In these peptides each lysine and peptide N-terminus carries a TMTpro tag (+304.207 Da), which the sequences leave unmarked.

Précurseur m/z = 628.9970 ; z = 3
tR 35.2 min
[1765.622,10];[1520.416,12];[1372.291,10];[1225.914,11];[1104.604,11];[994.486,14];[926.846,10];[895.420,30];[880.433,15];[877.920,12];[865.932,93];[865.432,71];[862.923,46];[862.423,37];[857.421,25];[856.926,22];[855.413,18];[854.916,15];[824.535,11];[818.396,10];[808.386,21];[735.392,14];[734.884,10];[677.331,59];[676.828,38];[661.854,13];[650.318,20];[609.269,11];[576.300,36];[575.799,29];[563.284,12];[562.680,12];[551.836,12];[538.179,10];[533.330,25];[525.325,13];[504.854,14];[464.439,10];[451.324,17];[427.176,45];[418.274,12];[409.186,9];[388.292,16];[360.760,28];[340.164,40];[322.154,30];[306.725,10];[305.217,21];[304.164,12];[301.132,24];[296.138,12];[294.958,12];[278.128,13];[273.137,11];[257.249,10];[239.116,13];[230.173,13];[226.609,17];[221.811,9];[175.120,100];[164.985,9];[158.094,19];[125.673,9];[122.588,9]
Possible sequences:
1. LDSDRVSSASSTAER, 99%
Monoisotopic mass: 1883.9509 Da
Cleavages seen: 9 of 14
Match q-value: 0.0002
Species: Mus musculus
Measured neutral mass: 1883.969 Da
Residues whose order the peaks leave open: L1-D2, S3-D4, S8-A9, S11-A13
Explained peaks: 175.12 [y1+] | 304.16 [y2+] | 563.28 [y5+] | 650.32 [y6+] | 808.39 [y8+] | 895.42 [y9+] | 994.49 [y10+] | 575.80 [y11++] | 676.83 [y13++] | 533.33 [b2+] | 735.39 [b4+] | 661.85 [b10++] | 158.09 [y1-NH3+] | 273.14 [y5-H2O++] | 305.22 [tag ion] | 576.30 [y11++ iso1] | 677.33 [y13++ iso1]

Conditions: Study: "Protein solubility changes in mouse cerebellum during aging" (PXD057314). The specimen is from Mus musculus. Conditions of this sample: run type: fraction series; material: cerebellum; fraction: 42. Digestion of the proteins employed trypsin. Spectra were recorded on Orbitrap Exploris 480 using HCD fragmentation.